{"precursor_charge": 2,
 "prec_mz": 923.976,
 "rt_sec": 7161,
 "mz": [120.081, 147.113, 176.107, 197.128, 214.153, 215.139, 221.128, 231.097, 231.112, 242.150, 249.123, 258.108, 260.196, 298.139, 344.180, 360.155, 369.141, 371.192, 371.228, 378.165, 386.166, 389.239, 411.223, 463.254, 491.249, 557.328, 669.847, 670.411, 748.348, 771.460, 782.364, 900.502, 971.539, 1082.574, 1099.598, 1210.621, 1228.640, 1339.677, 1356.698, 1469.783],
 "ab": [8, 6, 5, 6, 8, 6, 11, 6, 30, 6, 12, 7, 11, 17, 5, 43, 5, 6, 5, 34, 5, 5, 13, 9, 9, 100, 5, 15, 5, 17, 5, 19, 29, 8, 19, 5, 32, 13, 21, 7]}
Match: FTEIQEQAE[Methyl]SLPAEIK [0.35]; none of these [0.65]
Marked peaks: [(120.08, "immonium F"), (147.11, "y1"), (214.15, "internal-IQ-CO"), (221.13, "a2"), (231.10, "internal-TE"), (231.11, "b2-H2O"), (242.15, "internal-IQ"), (249.12, "b2"), (258.11, "internal-QE"), (260.20, "y2"), (298.14, "internal-PAE"), (344.18, "internal-TEI"), (360.16, "b3-H2O"), (371.19, "internal-EIQ"), (371.23, "y3-H2O"), (378.17, "b3"), (386.17, "internal-QEQ"), (389.24, "y3"), (411.22, "internal-LPAE"), (463.25, "a4"), (491.25, "b4"), (557.33, "y5"), (669.85, "y12-H2O(2+)"), (670.41, "y6"), (748.35, "b6"), (900.50, "y8"), (971.54, "y9"), (1082.57, "y10-NH3"), (1099.60, "y10"), (1210.62, "y11-H2O"), (1228.64, "y11"), (1339.68, "y12-NH3"), (1356.70, "y12"), (1469.78, "y13")]

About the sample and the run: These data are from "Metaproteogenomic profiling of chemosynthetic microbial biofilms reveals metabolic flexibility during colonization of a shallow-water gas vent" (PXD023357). Experimental condition: organism: microbial mat metagenome (Epsilon- and Gammaproteobacteria); material: filamentous microbial biofilm; setting: shallow-water marine gas vent, about 3 m depth; extract: total protein, Laemmli buffer and urea, in-gel trypsin digest; method: label-free nanoLC-MS/MS, C18, Q Exactive HF, data-dependent acquisition. Protein digestion was performed with trypsin.